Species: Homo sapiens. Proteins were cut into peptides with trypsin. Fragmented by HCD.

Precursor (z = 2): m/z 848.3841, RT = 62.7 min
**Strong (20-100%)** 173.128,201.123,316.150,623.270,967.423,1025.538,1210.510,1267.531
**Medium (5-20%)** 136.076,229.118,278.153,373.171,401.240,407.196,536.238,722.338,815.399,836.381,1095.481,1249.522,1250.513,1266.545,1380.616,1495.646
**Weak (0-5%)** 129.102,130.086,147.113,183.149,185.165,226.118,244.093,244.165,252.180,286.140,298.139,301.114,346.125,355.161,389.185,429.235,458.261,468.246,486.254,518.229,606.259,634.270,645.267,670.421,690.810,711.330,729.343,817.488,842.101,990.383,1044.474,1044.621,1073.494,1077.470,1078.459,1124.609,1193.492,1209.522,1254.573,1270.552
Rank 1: SLDIGN(deam)QMNVSEEMK
Confidence: very strong
PTMs: deamidation on N6 | Molecular formula: C68H114N18O28S2 | Monoisotopic mass: 1694.7491 Da | Precursor error: +2.7 ppm | Explained intensity: 83% | Backbone bonds with an ion: 13 of 14 | Source protein: SCY1-like protein 2 (SCYL2, Q6P3W7) | Protein's organism: Homo sapiens | Precursor neutral mass: 1694.754 Da | Residues whose order the peaks leave open: S1-L2
Peak identities:
m/z 316.150: b3
m/z 1267.531: y11
m/z 201.123: b2
m/z 173.128: a2
m/z 623.270: y5
m/z 967.423: y8
m/z 1210.510: y10
m/z 836.381: y7
m/z 1095.481: y9
m/z 401.240: a4
m/z 722.338: y6
m/z 278.153: y2
m/z 1380.616: y12
m/z 1495.646: y13
m/z 229.118: LD internal
m/z 1250.513: y11-17
m/z 407.196: y3
m/z 536.238: y4
m/z 1249.522: y11-18
m/z 1078.459: y9-17
m/z 389.185: y3-18
m/z 429.235: b4
m/z 147.113: y1
m/z 301.114: GN(deam)Q internal
m/z 690.810: y12^2
m/z 486.254: b5
m/z 468.246: b5-18
m/z 244.093: N(deam)Q internal
m/z 286.140: DIG internal
m/z 298.139: b3-18
m/z 729.343: b7
m/z 634.270: y11^2
m/z 129.102: y1-18
m/z 346.125: SEE internal
m/z 711.330: b7-18
m/z 1073.494: b10
m/z 1077.470: y9-18
m/z 1193.492: y10-17
m/z 130.086: y1-17
m/z 458.261: a5
m/z 518.229: y4-18